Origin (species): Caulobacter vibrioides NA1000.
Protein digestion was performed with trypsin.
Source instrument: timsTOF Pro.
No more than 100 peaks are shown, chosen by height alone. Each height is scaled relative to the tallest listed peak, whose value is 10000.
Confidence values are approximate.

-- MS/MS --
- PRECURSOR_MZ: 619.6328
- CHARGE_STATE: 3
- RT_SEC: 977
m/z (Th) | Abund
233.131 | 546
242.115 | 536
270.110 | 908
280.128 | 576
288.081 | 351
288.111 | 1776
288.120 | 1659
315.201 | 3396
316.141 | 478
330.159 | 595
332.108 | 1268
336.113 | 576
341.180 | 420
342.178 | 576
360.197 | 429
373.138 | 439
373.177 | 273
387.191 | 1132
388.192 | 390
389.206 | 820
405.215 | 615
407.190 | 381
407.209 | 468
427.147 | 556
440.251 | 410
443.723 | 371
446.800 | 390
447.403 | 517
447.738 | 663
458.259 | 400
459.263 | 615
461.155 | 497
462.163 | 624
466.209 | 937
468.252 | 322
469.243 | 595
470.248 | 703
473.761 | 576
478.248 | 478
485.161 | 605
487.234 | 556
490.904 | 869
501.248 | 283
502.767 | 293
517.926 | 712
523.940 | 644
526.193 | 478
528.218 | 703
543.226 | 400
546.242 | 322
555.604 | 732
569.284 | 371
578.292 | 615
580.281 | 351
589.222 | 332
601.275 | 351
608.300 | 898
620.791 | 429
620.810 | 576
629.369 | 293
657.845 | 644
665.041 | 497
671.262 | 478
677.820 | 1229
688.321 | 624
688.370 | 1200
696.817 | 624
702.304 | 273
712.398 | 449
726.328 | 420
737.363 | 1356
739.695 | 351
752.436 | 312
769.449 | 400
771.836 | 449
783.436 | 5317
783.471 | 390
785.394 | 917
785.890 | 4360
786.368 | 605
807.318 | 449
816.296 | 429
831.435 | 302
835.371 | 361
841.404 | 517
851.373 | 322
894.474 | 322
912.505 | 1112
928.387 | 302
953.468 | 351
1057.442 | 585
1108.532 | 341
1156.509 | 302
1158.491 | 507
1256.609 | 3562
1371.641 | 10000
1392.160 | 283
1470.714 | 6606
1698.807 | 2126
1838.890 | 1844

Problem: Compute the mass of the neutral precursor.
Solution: Using (m/z − 1.00728) × 3, the mass is 1855.877 Da.

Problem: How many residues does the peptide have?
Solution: It contains 18 residues.

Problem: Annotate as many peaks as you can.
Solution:
ion	m/z
y13	1371.641
y14	1470.714
y8	783.436
y12	1256.609
y3	315.201
y16	1698.807
b3	288.120
internal DTD	332.108
y13-NH3²⁺	677.820
b4	387.191
y15²⁺	785.394
b3-H2O	270.110
y9-NH3²⁺	447.738
y11²⁺	578.292
internal PGKAD	469.243
b10-NH3	1057.442
y16-NH3²⁺	841.404
internal DTDE	461.155
b15²⁺	771.836
internal DEQ	373.138
b4 M+1	388.192
y11-H2O²⁺	569.284
b6	601.275
b5-H2O	468.252
y9-NH3	894.474
b9-H2O	928.387
y6	629.369

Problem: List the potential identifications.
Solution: GTEVVDTDEQPGKADPAK
Certainty: 0.99
Close rivals: none

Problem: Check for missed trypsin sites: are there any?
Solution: Missed after K13; count 1.

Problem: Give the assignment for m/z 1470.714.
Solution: That's y14 at m/z 1470.714, in other words the last 14 residues (VDTDEQPGKADPAK), charge 1+.

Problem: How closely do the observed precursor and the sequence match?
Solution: That is an error of -1.8 ppm, since the calculated m/z is 619.6339.